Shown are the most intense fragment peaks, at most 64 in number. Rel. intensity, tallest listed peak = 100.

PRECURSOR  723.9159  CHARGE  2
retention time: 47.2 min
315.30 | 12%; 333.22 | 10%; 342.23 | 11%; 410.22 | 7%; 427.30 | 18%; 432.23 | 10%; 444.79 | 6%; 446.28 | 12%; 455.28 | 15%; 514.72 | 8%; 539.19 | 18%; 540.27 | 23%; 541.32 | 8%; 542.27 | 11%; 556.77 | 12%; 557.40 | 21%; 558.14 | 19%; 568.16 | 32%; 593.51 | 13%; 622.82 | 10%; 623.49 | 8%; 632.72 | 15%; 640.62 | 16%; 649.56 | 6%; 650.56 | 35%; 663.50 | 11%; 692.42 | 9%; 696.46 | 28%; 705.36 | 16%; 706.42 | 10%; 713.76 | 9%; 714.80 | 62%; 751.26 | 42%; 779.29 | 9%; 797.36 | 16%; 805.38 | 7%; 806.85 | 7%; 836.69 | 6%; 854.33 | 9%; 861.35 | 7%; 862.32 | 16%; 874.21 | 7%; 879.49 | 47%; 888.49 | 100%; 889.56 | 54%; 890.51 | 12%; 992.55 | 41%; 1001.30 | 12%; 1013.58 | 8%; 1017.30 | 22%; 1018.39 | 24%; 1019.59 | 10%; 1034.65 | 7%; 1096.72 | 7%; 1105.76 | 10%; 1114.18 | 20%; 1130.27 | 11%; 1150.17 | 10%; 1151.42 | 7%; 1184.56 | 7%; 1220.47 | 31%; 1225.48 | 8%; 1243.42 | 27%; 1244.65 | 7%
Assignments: 333.22: y3+ | 446.28: y4+ | 650.56: y6+ | 751.26: y7+ | 879.49: y8+ | 992.55: y9+ | 1105.76: y10+ | 1220.47: y11+ | 342.23: b3+ | 455.28: b4+ | 568.16: b5+ | 696.46: b6+ | 797.36: b7+ | 854.33: b8+ | 1001.30: b9+ | 1243.42: b11+ | 861.35: y8-H2O+ | 862.32: y8-NH3+ | 779.29: b7-H2O+ | 1096.72: b10-H2O+ | 1225.48: b11-H2O+ | 427.30: a4+ | 540.27: a5+ | 714.80: p-H2O++
Sequences that fit:
#1 ILDLLQTGFIEGK: 99%
Mods: none
Chemical formula: C67H111N15O20
Calculated mass: 1445.8130 Da
Mass error: +2.9 ppm
Matched intensity: 48%
Bonds covered: 10 of 12
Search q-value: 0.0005
Source protein: Putative PIN and TRAM-domain containing protein (CLNEO_12460, A0A136WFJ2)
Position in protein: 175-187
Precursor neutral mass: 1445.817 Da

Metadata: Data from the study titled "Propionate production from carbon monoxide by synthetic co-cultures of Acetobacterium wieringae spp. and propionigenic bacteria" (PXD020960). The study's record names Acetobacterium wieringae and Anaerotignum neopropionicum DSM 3847. The sample: strain: Acetobacterium wieringae strain JM + Anaerotignum neopropionicum DSM 3847; material: cell pellet; treatment: carbon monoxide with 20 mM acetate; medium: basal medium with 1 mM formate, 0.1 g/L yeast extract, 20 mM acetate, CO/N2/CO2 (50:30:20) headspace; time: day 15; extract: SDS lysate, in-gel trypsin digest; fraction: gel slice 3. Protease for the digest: trypsin. Note that the data were acquired on LTQ Orbitrap with CID fragmentation. Low-resolution MS/MS; allow 0.5 m/z on fragment masses.